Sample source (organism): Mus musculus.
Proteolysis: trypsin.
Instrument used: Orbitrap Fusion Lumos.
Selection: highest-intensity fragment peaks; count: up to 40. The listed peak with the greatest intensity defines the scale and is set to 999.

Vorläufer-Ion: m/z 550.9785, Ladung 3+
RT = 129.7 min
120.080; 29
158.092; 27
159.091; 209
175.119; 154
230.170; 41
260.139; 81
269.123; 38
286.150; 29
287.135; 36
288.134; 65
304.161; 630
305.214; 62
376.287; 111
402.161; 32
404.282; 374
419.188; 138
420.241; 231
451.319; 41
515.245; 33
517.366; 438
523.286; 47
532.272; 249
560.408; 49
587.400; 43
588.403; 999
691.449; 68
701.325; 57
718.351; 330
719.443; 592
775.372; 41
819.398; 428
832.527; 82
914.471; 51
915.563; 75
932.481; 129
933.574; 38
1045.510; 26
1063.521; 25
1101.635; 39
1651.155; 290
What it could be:
#1 (tmtpro)-VLAMLTWLDER [0.99]
Chemical formula: C69[13C]7H124N16[15N]2O20S
Monoisotopic mass: 1649.9136 Da
Stretches of unproven order: none
Annotated peaks: 158.09 -> y1-NH3 | 159.09 -> imm(W) | 175.12 -> y1 | 260.14 -> internal TW-CO | 286.15 -> y2-H2O | 287.14 -> y2-NH3 | 288.13 -> internal TW | 304.16 -> y2 | 305.21 -> whole tag | 376.29 -> a1 | 402.16 -> y3-NH3 | 404.28 -> b1 | 419.19 -> y3 | 515.25 -> y4-NH3 | 517.37 -> b2 | 532.27 -> y4 | 560.41 -> a3 | 588.40 -> b3 | 691.45 -> a4 | 701.33 -> y5-NH3 | 718.35 -> y5 | 719.44 -> b4 | 819.40 -> y6 | 832.53 -> b5 | 914.47 -> y7-H2O | 915.56 -> b6-H2O | 932.48 -> y7 | 933.57 -> b6 | 1045.51 -> y8-H2O | 1063.52 -> y8 | 1101.64 -> b7-H2O